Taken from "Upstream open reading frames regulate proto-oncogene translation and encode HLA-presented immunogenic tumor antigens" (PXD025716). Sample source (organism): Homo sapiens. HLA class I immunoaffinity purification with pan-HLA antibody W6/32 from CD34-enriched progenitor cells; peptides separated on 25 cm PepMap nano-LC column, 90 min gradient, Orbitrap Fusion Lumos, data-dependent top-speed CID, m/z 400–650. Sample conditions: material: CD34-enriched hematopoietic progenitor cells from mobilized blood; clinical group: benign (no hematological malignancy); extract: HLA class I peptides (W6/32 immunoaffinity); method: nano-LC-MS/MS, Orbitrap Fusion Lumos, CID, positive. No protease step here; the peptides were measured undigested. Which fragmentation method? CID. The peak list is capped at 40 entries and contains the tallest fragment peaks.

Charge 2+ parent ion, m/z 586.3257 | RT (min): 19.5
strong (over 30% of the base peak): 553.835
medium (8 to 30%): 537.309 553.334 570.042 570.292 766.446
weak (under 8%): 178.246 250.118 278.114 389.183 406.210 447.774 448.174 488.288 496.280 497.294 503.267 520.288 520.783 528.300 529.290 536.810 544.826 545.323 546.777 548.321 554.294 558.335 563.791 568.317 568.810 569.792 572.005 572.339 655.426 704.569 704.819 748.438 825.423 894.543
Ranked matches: {"NYKPPPQKSL": 0.99}
PTMs: none
Calculated monoisotopic mass: 1170.6397 Da
Error: -2.4 ppm
Intensity explained: 18%
Stretches of unproven order: N1-Y2, P6-Q7, K8-S9
Peak assignments: a2 = 250.118 | b2 = 278.114 | b3-NH3 = 389.183 | b3 = 406.210 | y8++ = 447.774 | b4 = 503.267 | b9++ = 520.783 | y5 = 572.339 | y7-H2O = 748.438 | y7 = 766.446 | b7 = 825.423 | y8 = 894.543